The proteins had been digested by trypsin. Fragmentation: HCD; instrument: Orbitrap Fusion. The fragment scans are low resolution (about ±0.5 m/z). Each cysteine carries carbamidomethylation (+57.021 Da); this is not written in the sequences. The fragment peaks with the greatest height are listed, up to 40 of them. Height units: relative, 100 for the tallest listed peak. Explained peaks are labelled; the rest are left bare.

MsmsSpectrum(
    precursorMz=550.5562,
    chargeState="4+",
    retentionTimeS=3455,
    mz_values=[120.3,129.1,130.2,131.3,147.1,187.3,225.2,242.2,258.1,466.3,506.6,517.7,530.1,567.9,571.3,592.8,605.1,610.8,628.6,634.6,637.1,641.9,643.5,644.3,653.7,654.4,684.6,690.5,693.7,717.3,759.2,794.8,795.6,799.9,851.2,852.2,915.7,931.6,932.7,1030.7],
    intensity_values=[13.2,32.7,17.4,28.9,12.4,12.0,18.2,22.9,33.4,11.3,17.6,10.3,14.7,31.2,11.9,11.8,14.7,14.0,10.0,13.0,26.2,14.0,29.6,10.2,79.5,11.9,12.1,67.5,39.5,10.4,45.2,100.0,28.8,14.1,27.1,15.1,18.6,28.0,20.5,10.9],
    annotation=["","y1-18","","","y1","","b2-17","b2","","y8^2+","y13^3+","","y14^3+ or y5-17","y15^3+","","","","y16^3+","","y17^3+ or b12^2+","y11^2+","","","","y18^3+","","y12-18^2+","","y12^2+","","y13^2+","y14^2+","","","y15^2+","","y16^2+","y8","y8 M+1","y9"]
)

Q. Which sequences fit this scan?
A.
#1 LQGAEIAMINKVPMRADTLK (99%)

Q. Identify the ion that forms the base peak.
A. That peak, m/z 794.8, is y14^2+: the last 14 residues (AMINKVPMRADTLK), charge 2+.

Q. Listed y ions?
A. y1, y8, y9, y11, y12, y13, y14, y15, y16 and y18.

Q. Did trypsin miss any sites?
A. 2 found, after K11 and R15.

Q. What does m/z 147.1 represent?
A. The identity of the m/z 147.1 peak is y1: the last residue (K), charge 1+.